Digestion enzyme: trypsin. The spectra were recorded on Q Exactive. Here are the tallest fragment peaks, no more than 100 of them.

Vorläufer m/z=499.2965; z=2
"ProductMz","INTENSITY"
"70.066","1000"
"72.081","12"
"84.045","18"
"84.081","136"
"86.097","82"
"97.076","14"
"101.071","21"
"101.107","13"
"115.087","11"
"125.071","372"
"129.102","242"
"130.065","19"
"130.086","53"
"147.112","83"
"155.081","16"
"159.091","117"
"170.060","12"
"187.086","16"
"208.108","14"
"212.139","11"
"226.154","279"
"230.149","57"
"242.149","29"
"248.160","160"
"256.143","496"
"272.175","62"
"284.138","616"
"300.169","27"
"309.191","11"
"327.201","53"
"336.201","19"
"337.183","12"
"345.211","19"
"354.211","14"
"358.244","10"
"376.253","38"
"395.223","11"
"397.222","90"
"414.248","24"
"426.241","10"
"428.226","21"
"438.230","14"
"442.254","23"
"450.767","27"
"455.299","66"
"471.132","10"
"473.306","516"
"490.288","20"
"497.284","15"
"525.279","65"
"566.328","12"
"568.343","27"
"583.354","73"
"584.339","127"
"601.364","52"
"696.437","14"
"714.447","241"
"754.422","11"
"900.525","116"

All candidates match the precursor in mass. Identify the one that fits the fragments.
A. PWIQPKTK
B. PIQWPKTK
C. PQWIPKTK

Candidate A. b and y ion matches: 12 for A, 8 for B and 8 for C.

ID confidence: secure
Ions assigned: 70.066 = Imm-P; 284.138 = b2; 473.306 = y4; 256.143 = a2; 226.154 = PK internal; 129.102 = y1-H2O; 714.447 = y6; 248.160 = y2; 84.081 = Imm-K-NH3; 584.339 = y5-NH3; 159.091 = Imm-W; 900.525 = y7; 397.222 = b3; 147.112 = y1; 86.097 = Imm-L/I; 583.354 = y5-H2O; 455.299 = y4-H2O; 525.279 = b4; 272.175 = WI-CO internal; 230.149 = y2-H2O; 130.086 = y1-NH3; 327.201 = PKT internal; 601.364 = y5; 376.253 = y3; 242.149 = IQ internal; 450.767 = y7^2+; 300.169 = WI internal; 442.254 = y7-NH3^2+; 428.226 = WIQ internal; 101.071 = Imm-Q; 490.288 = precursor-H2O^2+; 84.045 = Imm-Q-NH3; 497.284 = a4; 354.211 = QPK internal; 696.437 = y6-H2O; 101.107 = Imm-K; 309.191 = PKT-H2O internal; 426.241 = b7^2+; 358.244 = y3-H2O